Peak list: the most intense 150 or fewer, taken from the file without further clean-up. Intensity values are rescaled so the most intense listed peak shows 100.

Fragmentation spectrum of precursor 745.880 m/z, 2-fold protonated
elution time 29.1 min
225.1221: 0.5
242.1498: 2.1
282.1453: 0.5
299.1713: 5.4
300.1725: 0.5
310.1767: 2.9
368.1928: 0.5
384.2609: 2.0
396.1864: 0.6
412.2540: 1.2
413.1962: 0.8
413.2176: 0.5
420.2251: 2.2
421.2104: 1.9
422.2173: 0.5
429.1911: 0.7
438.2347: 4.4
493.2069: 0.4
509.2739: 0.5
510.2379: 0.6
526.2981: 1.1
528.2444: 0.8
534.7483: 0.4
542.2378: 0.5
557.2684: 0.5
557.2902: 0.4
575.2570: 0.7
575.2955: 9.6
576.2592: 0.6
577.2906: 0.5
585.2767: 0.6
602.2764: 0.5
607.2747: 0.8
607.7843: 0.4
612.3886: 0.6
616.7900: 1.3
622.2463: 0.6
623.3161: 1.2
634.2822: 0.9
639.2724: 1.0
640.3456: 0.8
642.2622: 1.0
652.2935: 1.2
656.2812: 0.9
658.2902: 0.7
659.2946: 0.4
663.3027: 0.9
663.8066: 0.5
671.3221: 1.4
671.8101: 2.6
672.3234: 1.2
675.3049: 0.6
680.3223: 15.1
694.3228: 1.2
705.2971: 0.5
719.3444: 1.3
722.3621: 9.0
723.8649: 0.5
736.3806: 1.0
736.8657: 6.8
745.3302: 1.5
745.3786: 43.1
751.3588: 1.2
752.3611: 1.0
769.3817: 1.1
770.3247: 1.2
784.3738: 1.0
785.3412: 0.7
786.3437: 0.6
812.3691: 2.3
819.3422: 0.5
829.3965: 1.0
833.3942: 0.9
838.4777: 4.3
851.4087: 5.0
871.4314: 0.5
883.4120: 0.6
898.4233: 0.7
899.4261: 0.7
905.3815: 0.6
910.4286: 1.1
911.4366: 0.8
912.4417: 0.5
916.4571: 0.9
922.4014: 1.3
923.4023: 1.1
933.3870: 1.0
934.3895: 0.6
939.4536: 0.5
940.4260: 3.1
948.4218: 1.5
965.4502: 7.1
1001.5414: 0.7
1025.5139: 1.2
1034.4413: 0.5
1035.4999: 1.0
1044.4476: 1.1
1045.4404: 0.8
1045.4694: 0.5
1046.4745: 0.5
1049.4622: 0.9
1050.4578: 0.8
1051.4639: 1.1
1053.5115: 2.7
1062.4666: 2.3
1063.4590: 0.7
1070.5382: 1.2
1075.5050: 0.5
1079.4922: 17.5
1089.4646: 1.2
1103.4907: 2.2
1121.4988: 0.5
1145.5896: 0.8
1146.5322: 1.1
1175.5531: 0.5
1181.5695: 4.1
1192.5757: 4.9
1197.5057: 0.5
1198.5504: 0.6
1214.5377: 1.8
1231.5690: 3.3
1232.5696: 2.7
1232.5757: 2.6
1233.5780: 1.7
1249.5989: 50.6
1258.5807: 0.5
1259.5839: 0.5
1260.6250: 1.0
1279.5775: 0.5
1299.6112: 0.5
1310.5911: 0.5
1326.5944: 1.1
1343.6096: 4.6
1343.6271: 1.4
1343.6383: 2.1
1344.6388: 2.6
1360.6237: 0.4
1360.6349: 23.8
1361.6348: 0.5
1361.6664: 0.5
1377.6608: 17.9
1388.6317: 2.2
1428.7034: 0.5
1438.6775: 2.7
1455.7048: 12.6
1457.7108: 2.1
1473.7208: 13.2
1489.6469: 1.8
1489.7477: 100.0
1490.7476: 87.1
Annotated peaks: 225.1221 -> b2-NH3; 242.1498 -> b2; 282.1453 -> b3-NH3; 299.1713 -> b3; 300.1725 -> b3 isotope; 310.1767 -> y2; 384.2609 -> a4; 412.2540 -> b4; 413.1962 -> internal FHQ; 413.2176 -> internal QGLN; 420.2251 -> y3-H2O; 421.2104 -> y3-NH3; 422.2173 -> y3-NH3 isotope; 429.1911 -> internal HQY; 438.2347 -> y3; 509.2739 -> b5-NH3; 526.2981 -> b5; 542.2378 -> internal EFHQ; 575.2955 -> y4; 576.2592 -> internal FHQY; 616.7900 -> y10-NH3++; 623.3161 -> b6-NH3; 640.3456 -> b6; 680.3223 -> y11-H2O++; 722.3621 -> y5; 736.8657 -> prec-H2O++; 769.3817 -> b7; 833.3942 -> y6-H2O; 851.4087 -> y6; 916.4571 -> b8; 948.4218 -> y7-NH3; 965.4502 -> y7; 1025.5139 -> a9; 1035.4999 -> b9-H2O; 1053.5115 -> b9; 1062.4666 -> y8-NH3; 1079.4922 -> y8; 1175.5531 -> y9-NH3; 1181.5695 -> b10; 1192.5757 -> y9; 1249.5989 -> y10; 1344.6388 -> b11; 1360.6349 -> y11-NH3; 1361.6348 -> y11-NH3 isotope; 1377.6608 -> y11; 1490.7476 -> prec
Best match: IQGLNNEFHQYK
Confidence: very high
Mods: none | Theoretical neutral mass: 1489.7314 Da | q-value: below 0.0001 | Source protein: DUF3472 domain-containing protein (D1632_14290, A0A3M7LB49)
Likely interfering peptide: KTDGSYPEGVLAPR [z=2] - 652.2935 -> b6; 838.4777 -> y8; 1001.5414 -> y9; 1145.5896 -> y11; 1260.6250 -> y12; 1361.6664 -> y13

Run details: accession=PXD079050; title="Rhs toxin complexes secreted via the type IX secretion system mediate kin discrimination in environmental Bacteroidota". This one is from Chryseobacterium nematophagum. Sample details: material: culture supernatant (secreted proteins); genotype: wild type; time: overnight culture; extract: TCA precipitation. Peptides were generated by digestion with trypsin. The instrument was timsTOF HT.